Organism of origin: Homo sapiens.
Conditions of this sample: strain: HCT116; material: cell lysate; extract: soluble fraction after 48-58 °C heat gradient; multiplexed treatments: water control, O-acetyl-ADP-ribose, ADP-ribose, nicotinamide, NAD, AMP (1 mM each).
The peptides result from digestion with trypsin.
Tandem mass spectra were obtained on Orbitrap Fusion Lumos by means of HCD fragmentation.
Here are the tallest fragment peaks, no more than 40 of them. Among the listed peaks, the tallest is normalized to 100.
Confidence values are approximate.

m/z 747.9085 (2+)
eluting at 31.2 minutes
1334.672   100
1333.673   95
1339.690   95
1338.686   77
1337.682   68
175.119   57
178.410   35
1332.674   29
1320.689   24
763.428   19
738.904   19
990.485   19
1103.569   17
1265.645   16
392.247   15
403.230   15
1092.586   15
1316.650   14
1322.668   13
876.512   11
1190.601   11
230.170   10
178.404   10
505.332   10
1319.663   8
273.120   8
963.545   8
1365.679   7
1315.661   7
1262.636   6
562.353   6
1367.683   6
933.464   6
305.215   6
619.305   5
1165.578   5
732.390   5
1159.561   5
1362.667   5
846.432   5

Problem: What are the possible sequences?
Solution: [TMTpro]-SLGSNLSELDR (confident, 99%)

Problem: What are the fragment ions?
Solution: y1 (175.12), y2-NH3 (273.12), intact tag (305.22), b1 (392.25), y3 (403.23), b2 (505.33), b3 (562.35), y5 (619.31), y6 (732.39), prec-H2O²⁺ (738.90), b5 (763.43), y7 (846.43), b6 (876.51), y8 (933.46), b7 (963.55), y9 (990.49), b8 (1092.59), y10 (1103.57), b10 (1320.69)

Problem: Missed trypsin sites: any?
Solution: The peptide contains none.

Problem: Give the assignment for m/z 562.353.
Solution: The peak at m/z 562.353 is assigned to b3, which represents the first 3 residues (SLG), charge 1+.

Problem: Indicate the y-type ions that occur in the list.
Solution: y1, y3, y5, y6, y7, y8, y9 and y10.